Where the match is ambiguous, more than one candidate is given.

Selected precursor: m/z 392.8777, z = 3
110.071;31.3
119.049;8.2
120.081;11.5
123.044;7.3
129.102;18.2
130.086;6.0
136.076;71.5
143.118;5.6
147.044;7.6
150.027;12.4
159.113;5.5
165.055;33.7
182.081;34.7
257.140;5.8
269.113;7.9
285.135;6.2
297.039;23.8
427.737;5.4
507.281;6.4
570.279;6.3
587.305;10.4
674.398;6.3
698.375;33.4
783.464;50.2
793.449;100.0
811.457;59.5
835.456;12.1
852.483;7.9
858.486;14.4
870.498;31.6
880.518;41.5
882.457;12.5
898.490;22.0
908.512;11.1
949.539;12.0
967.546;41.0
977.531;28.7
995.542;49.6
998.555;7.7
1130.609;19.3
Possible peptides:
1) HFREKLPSY - 0.99
Mods: none
Theoretical neutral mass: 1175.6087 Da
Precursor error: +2.1 ppm
Intensity explained: 67%
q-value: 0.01
Organism: Homo sapiens
Stretches of unproven order: H1-F2, R3-E4
Annotated peaks:
110.071  imm(H)
120.081  imm(F)
136.076  imm(Y)
182.081  y1
257.140  a2
269.113  y2
285.135  b2
570.279  b4
698.375  b5
783.464  a6
793.449  b6-18
811.457  b6
880.518  a7
908.512  b7
967.546  a8
977.531  b8-18
995.542  b8

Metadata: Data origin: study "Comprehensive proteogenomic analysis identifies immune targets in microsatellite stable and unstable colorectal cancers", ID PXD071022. The sample was prepared from Homo sapiens. Recorded for this sample: material: primary tumor tissue (colon); clinical group: colorectal adenocarcinoma; extract: HLA class I peptides (W6/32 immunoprecipitation). Proteolytic digestion was not part of the sample preparation. MS/MS acquired on Orbitrap Ascend.